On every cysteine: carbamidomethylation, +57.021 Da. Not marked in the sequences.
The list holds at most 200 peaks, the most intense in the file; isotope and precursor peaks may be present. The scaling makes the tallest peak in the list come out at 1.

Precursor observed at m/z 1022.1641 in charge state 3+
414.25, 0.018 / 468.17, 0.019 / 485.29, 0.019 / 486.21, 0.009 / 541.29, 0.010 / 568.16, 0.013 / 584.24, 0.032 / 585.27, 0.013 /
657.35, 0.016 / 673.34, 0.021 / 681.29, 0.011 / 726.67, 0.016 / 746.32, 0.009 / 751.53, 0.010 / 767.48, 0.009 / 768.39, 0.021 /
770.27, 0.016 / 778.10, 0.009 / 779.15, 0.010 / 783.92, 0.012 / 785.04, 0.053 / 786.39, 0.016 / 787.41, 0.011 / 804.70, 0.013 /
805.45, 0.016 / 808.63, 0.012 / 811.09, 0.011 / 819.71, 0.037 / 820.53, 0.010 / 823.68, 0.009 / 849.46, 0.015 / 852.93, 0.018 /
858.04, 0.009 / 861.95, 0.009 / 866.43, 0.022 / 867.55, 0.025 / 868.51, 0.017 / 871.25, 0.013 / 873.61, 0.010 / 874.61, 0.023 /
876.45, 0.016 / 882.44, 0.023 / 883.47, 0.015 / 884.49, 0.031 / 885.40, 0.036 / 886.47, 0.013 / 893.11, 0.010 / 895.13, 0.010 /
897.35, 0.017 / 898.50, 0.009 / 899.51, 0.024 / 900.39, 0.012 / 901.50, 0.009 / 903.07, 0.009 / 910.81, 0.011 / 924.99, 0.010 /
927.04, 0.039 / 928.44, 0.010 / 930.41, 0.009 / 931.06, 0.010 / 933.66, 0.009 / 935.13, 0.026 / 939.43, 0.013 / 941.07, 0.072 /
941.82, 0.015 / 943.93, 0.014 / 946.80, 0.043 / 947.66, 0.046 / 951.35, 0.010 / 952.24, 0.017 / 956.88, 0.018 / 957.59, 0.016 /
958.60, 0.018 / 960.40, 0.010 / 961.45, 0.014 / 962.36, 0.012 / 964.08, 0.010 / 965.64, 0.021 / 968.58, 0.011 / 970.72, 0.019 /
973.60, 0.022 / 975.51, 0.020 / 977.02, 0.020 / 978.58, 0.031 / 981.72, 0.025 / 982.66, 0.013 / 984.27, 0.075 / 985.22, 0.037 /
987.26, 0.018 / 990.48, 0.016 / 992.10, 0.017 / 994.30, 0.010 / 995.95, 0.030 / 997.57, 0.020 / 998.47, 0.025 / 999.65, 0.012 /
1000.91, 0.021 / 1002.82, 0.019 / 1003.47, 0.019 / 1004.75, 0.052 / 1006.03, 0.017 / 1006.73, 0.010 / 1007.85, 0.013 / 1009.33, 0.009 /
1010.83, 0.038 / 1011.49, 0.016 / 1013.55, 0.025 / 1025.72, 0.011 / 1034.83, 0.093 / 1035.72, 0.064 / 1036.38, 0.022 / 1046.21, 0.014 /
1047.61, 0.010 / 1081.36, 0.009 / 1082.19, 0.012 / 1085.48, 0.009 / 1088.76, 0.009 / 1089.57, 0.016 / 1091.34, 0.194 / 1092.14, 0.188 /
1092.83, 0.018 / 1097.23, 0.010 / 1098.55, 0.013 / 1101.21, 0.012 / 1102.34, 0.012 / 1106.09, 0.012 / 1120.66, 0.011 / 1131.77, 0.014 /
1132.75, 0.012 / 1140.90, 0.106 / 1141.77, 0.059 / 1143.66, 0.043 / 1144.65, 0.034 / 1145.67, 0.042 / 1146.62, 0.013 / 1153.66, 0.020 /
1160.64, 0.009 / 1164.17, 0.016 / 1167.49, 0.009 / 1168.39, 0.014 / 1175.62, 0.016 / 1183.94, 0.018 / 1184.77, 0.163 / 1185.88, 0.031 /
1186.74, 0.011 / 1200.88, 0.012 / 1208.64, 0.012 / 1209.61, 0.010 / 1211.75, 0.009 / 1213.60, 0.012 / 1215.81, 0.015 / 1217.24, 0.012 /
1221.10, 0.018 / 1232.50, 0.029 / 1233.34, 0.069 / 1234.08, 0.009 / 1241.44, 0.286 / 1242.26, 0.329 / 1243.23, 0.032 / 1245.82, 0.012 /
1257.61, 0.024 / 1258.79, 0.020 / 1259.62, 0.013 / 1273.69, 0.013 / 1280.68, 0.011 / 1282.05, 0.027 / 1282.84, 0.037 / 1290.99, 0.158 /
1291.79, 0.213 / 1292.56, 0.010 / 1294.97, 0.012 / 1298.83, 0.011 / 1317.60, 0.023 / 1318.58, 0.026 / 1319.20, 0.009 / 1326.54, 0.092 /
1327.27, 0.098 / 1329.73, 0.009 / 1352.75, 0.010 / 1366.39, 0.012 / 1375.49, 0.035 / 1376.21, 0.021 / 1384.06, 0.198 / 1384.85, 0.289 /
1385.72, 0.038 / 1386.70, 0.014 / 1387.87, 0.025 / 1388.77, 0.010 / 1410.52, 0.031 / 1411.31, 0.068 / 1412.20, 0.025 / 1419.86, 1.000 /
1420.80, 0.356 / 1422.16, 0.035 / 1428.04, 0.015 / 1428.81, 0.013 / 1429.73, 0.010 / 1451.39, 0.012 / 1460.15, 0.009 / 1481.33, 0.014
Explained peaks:
673.34 → y5
1034.83 → y18^2
1091.34 → y19^2
1140.90 → y20^2
1241.44 → y22^2
1290.99 → y23^2
1326.54 → y24^2
1384.06 → y25^2
584.24 → b6
884.49 → b9
997.57 → b10
866.43 → b9-H2O
585.27 → b6 isotope
Candidate peptides:
1) NIADAVNSVLTDTIADM(+15.99)SQDTSIHEFIK [90%]
Modifications: oxidation on M17
Elemental formula: C130H210N34O49S
Bonds covered: 8 of 27
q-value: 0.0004
Neutral mass: 3063.470 Da

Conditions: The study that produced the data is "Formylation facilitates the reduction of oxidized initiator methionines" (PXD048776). The analysed material came from Escherichia coli. The proteins underwent trypsin digestion. Fragmentation technique: CID. MS2 resolution: low (0.5 m/z tolerance).